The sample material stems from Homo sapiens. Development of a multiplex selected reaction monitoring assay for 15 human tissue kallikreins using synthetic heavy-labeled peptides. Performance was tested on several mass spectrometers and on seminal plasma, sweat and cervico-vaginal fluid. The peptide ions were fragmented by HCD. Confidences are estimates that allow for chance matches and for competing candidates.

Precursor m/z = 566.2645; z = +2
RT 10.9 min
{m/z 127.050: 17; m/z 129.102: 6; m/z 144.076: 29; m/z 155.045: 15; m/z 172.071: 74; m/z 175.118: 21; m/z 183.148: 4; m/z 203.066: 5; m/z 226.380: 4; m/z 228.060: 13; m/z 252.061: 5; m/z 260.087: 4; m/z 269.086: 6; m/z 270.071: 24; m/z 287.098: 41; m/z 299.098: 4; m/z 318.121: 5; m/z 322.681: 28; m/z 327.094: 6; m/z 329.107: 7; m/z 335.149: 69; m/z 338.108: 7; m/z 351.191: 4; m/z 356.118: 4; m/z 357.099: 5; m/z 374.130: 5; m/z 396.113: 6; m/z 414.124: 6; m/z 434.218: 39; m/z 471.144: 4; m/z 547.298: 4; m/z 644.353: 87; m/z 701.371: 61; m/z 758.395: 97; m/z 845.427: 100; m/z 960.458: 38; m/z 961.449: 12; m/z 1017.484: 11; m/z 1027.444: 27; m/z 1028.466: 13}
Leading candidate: NGDSGGPLVC(cam)R, 0.99
Modified residues: carbamidomethylation on C10; Calculated mass: 1130.5139 Da; Intensity explained: 85%; Protein's organism: Homo sapiens; Stretches of unproven order: none
Annotated peaks: 175.118 (y1+) | 335.149 (y2+) | 434.218 (y3+) | 547.298 (y4+) | 644.353 (y5+) | 322.681 (y5++) | 701.371 (y6+) | 351.191 (y6++) | 758.395 (y7+) | 845.427 (y8+) | 960.458 (y9+) | 1017.484 (y10+) | 172.071 (b2+) | 287.098 (b3+) | 374.130 (b4+) | 318.121 (y2-NH3+) | 155.045 (b2-NH3+) | 269.086 (b3-H2O+) | 270.071 (b3-NH3+) | 356.118 (b4-H2O+) | 357.099 (b4-NH3+) | 414.124 (b5-NH3+) | 471.144 (b6-NH3+) | 144.076 (a2+) | 203.066 (DS internal) | 260.087 (GDS internal)